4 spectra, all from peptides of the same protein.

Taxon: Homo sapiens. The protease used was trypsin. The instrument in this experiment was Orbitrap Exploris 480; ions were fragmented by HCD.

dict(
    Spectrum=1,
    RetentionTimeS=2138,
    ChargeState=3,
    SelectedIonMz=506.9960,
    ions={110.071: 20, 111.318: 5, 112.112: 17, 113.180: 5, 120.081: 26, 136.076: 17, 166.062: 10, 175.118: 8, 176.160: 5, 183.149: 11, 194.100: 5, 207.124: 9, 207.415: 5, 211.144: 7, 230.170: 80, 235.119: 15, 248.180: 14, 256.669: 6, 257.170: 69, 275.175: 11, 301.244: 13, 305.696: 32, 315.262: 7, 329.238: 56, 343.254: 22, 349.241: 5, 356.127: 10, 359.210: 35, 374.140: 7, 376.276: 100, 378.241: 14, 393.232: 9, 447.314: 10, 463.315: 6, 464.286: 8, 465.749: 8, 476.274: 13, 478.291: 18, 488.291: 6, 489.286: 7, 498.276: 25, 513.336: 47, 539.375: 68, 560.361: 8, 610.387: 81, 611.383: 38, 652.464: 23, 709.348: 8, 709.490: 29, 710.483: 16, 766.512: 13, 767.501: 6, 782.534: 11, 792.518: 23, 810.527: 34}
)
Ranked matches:
  [TMT6plex]-VPLLGTVPHK[TMT6plex] - 99%
Fragment annotation: 376.276 = y1 | 513.336 = y2 | 257.170 = y2^2+ | 610.387 = y3 | 305.696 = y3^2+ | 329.238 = b1 | 539.375 = b3 | 652.464 = b4 | 810.527 = b6 | 792.518 = b6-H2O | 301.244 = a1 | 782.534 = a6 | 183.149 = int PL-CO | 207.124 = int PH-CO | 211.144 = int PL | 235.119 = int PH | 110.071 = immonium H | 230.170 = cleaved tag

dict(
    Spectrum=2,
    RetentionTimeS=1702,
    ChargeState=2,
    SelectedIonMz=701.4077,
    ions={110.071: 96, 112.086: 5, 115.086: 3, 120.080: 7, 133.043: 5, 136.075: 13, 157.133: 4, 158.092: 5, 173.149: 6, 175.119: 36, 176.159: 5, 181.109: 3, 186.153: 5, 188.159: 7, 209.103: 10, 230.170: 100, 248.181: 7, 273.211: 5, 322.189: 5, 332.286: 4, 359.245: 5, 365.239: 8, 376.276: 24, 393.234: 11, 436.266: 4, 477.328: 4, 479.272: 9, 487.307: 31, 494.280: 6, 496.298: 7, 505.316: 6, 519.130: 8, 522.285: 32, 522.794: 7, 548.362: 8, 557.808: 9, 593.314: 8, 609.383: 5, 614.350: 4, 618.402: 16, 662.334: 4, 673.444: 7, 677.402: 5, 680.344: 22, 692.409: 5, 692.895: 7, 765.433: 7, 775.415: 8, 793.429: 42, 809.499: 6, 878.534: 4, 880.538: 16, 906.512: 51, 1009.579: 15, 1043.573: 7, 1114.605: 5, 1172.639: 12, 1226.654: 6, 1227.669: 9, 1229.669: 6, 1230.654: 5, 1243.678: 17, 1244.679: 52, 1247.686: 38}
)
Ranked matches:
  [TMT6plex]-YEASLIHALR - 99%
Fragment annotation: 175.119 = y1 | 496.298 = y4 | 609.383 = y5 | 809.499 = y7 | 880.538 = y8 | 1009.579 = y9 | 393.234 = b1 | 593.314 = b3 | 680.344 = b4 | 793.429 = b5 | 906.512 = b6 | 1043.573 = b7 | 1114.605 = b8 | 557.808 = b8^2+ | 614.350 = b9^2+ | 158.092 = y1-NH3 | 479.272 = y4-NH3 | 662.334 = b4-H2O | 775.415 = b5-H2O | 365.239 = a1 | 494.280 = a2 | 765.433 = a5 | 692.895 = precursor-NH3^2+ | 181.109 = int HA-CO | 209.103 = int HA | 322.189 = int IHA | 110.071 = immonium H | 112.086 = immonium R-NH3 | 136.075 = immonium Y | 230.170 = cleaved tag

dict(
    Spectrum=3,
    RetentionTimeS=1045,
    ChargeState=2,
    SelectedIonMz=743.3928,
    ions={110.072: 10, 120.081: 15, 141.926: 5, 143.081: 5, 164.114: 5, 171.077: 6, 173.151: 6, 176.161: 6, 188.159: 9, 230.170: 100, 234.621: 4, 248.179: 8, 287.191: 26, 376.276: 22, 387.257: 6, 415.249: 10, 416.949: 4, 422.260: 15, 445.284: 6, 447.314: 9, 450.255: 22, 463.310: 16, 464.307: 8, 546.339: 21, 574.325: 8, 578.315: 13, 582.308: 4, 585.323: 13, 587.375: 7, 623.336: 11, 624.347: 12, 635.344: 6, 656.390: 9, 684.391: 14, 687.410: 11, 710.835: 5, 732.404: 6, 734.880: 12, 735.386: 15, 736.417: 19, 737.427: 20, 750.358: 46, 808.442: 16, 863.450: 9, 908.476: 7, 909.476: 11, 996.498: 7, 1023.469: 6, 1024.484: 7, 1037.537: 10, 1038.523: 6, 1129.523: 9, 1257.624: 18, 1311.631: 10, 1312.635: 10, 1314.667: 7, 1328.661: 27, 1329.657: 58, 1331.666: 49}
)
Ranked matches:
  [TMT6plex]-GYQGDLC[Carbamidomethyl]SK[TMT6plex] - 99%
Fragment annotation: 376.276 = y1 | 463.310 = y2 | 623.336 = y3 | 736.417 = y4 | 908.476 = y6 | 287.191 = b1 | 450.255 = b2 | 578.315 = b3 | 635.344 = b4 | 750.358 = b5 | 863.450 = b6 | 1023.469 = b7 | 422.260 = a2 | 734.880 = precursor-NH3^2+ | 230.170 = cleaved tag | 735.386 = precursor-NH3^2+ 13C

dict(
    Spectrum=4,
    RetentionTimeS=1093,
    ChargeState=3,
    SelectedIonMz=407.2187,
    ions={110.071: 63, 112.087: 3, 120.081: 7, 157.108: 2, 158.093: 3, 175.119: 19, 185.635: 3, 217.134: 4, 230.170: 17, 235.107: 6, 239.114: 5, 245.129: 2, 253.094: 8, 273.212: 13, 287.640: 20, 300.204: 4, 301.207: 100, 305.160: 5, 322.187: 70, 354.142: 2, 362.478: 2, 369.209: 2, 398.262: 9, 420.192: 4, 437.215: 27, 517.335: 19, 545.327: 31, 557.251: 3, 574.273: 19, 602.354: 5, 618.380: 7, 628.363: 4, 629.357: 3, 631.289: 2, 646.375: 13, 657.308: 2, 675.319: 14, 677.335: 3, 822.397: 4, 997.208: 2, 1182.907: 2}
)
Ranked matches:
  [TMT6plex]-APFTHDFR - 99%
Fragment annotation: 175.119 = y1 | 322.187 = y2 | 437.215 = y3 | 574.273 = y4 | 287.640 = y4^2+ | 675.319 = y5 | 301.207 = b1 | 398.262 = b2 | 545.327 = b3 | 646.375 = b4 | 157.108 = y1-H2O | 158.093 = y1-NH3 | 305.160 = y2-NH3 | 420.192 = y3-NH3 | 557.251 = y4-NH3 | 657.308 = y5-H2O | 628.363 = b4-H2O | 273.212 = a1 | 517.335 = a3 | 618.380 = a4 | 217.134 = int PF-CO | 239.114 = int TH | 245.129 = int PF | 253.094 = int HD | 354.142 = int THD | 110.071 = immonium H | 112.087 = immonium R-NH3 | 120.081 = immonium F | 230.170 = cleaved tag

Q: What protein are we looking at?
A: Wnt inhibitory factor 1 (WIF1, Q9Y5W5).

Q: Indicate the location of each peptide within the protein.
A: APFTHDFR (64-71), VPLLGTVPHK (121-130), GYQGDLCSK (299-307), YEASLIHALR (341-350).

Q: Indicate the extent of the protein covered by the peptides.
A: In residues: 37 of 379, or 10%.